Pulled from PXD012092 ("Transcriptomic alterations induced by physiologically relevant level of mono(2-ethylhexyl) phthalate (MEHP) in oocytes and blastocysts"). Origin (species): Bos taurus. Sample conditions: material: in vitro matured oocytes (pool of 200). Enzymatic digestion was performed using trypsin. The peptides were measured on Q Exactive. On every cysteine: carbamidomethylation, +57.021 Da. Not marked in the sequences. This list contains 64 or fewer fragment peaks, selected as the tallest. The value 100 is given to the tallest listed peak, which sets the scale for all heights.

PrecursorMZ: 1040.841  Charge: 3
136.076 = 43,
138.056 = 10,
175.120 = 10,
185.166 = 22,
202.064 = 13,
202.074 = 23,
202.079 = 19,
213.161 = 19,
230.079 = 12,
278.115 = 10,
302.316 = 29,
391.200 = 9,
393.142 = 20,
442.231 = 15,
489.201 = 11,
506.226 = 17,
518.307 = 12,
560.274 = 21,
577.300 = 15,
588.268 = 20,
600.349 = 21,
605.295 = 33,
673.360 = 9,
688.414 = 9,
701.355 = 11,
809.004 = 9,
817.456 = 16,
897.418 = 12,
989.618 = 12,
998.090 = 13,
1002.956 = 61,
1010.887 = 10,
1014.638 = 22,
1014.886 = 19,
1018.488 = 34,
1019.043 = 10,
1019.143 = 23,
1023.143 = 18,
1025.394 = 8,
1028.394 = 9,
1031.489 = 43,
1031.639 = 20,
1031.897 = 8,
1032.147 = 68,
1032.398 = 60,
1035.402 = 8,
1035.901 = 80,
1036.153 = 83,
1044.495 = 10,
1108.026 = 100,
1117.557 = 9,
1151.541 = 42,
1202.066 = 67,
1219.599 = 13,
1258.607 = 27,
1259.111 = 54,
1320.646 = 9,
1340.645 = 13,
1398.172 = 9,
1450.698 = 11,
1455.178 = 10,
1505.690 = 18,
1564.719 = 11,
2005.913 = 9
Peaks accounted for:
- 518.307: y4
- 688.414: y6 +GI
- 817.456: y7 +E
- 1219.599: y11
- 1320.646: y12 +T
- 1564.719: y14 +DE
- 1002.956: y18++
- 1108.026: y20++ +PL
- 1151.541: y21++ +S
- 1202.066: y22++ +T
- 1258.607: y23++ +L
- 213.161: b2 +VL
- 442.231: b4 +DN
- 605.295: b5 +Y
- 1044.495: y9-NH3
- 588.268: b5-NH3
- 701.355: b6-NH3
- 185.166: a2
- 577.300: a5
- 391.200: int NYL
- 393.142: int DNY
- 506.226: int LDNY
- 136.076: Imm-Y
- 1259.111: y23++ iso1
Match: VLDNYLTSPLPDEVDETSAEDEGISQRK 90%
Molecular formula: C132H210N34O53; Monoisotopic mass: 3119.4782 Da; Share of listed intensity explained: 44%; Bonds covered: 13 of 27; Precursor neutral mass: 3119.501 Da; Residues whose order the peaks leave open: V1-L2, D3-N4, P9-L10, P11-V14, D15-E16, S18-D21, G23-I24, S25-K28